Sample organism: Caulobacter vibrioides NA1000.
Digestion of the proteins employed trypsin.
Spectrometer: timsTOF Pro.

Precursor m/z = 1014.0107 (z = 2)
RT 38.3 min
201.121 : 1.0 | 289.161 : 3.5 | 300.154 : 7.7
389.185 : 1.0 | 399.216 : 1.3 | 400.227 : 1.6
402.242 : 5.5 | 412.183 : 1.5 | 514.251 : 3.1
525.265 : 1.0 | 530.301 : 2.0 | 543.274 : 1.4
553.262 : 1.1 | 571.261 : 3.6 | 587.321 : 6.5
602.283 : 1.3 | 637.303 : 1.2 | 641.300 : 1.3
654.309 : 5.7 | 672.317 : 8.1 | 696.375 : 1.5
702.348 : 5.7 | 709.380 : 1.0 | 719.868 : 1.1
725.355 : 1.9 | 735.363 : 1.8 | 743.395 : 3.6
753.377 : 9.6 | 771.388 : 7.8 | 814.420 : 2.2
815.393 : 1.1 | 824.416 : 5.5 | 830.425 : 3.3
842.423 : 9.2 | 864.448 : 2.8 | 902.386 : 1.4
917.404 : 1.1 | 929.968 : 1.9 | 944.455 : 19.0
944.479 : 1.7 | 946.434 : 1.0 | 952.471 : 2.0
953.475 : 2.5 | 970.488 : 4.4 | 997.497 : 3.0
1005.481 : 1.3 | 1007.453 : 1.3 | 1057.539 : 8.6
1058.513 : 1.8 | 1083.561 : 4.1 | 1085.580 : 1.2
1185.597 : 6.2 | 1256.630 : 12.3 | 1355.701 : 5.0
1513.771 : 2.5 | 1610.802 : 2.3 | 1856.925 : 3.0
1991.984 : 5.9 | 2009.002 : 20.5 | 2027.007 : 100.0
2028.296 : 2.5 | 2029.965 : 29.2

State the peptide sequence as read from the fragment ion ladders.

In neutral form, the 2+ precursor at m/z 1014.0107 has a mass of 2026.007 Da.

y ions, from the C-terminus, starting at water plus a proton (19.018):
y2 289.161: +270.143 = maybe N + R; order not shown
y3 402.242: +113.081 = L/I
y4 530.301: +128.059 = Q
y5 587.321: +57.020 = G
y6 702.348: +115.027 = D
y7 830.425: +128.077 = Q
y8 944.455: +114.030 = N
y9 1057.539: +113.084 = L/I
y10 1185.597: +128.058 = Q
y11 1256.630: +71.033 = A
y12 1355.701: +99.071 = V
y14 1513.771: +158.070 = maybe A + S, or G + T; order not shown
y 1856.925: +343.154 = residues left unassigned
What is left from the last y ion to MH+: 170.09 = maybe A + V, or G + L/I; order not shown

From a start of one proton (1.007), the b ions read from the N-terminal end:
b 300.154: +299.147 = maybe L/I + W; order not shown
b 514.251: +214.097 = maybe D + V; order not shown
b 571.261: +57.010 = G
b 672.317: +101.056 = T
b 771.388: +99.071 = V
b 842.423: +71.035 = A
b 970.488: +128.065 = Q
b 1083.561: +113.073 = L/I

The complement of y 1856.925 lies 129.06 from b 300.154: E

These singly charged ions give only part of the sequence: [170.09 Da]E[214.097 Da]GTVAQLNQDGQL[270.143 Da]. Any L could be I.

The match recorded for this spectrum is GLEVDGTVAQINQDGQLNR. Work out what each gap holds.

Gap 170.09 -> GL (170.106)
Gap 214.097 -> VD (214.095)
Gap 270.143 -> NR (270.144)
Its calculated mass is 2026.008 Da, and the precursor gives 2026.007.

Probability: 99%
Ions assigned:
201.12,int TV
289.16,y2+
300.15,b3+
402.24,y3+
514.25,b5+
530.30,y4+
543.27,a6+
553.26,b6-H2O+
571.26,b6+
587.32,y5+
654.31,b7-H2O+
672.32,b7+
702.35,y6+
719.87,y13-H2O++
743.40,a8+
753.38,b8-H2O+
771.39,b8+
824.42,b9-H2O+
830.43,y7+
842.42,b9+
864.45,y16++
944.46,y8+
952.47,b10-H2O+
953.48,b10-NH3+
970.49,b10+
1005.48,prec-NH3++
1057.54,y9+
1083.56,b11+
1185.60,y10+
1256.63,y11+
1355.70,y12+
1513.77,y14+
1610.80,y15-H2O+
1856.93,y17+
2027.01,prec+